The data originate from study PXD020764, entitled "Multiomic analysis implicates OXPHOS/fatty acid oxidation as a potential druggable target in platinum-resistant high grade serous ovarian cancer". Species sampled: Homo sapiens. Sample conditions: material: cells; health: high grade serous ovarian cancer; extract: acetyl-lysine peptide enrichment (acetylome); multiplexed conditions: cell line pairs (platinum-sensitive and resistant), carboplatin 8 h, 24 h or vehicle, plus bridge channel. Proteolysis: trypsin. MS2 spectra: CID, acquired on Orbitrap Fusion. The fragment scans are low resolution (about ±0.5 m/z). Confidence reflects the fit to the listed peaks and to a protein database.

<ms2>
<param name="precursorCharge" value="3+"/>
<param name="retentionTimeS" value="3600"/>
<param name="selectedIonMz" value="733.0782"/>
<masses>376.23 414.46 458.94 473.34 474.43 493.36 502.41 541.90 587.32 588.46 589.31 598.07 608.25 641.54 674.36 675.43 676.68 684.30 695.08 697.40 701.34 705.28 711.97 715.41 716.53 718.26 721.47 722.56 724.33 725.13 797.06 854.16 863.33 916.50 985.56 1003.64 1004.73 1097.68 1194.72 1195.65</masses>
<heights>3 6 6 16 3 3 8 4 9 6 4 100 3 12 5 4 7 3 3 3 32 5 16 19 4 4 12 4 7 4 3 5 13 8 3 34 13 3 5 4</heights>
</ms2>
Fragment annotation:
m/z 376.23: y1
m/z 473.34: y2
m/z 587.32: y3
m/z 715.41: y4
m/z 1097.68: y8
m/z 1194.72: y9
m/z 598.07: y9^2
m/z 641.54: y10^2
m/z 675.43: b5
m/z 916.50: b7
m/z 458.94: b7^2
m/z 1003.64: b8
m/z 502.41: b8^2
m/z 863.33: b15^2
m/z 697.40: y4-H2O
m/z 985.56: b8-H2O
m/z 493.36: b8-H2O^2
m/z 541.90: b9-H2O^2
m/z 474.43: y2 iso1
m/z 716.53: y4 iso1
m/z 1004.73: b8 iso1
m/z 1195.65: y9 iso1
Ranking:
#1 [+229.1629]-SISASK[+42.0106]ASPPGDLQNPK[+229.1629] (confidence 99%)
Chemical formula: C90[13C]8H163N23[15N]2O31
Calculated mass: 2196.2156 Da
Precursor mass error: -1.3 ppm
Matched intensity: 68%
Backbone bonds with an ion: 8 of 16
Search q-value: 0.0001
Protein: DNA fragmentation factor subunit alpha (DFFA, O00273)
Protein positions: 308-324
Protein's organism: Homo sapiens
Neutral mass: 2196.213 Da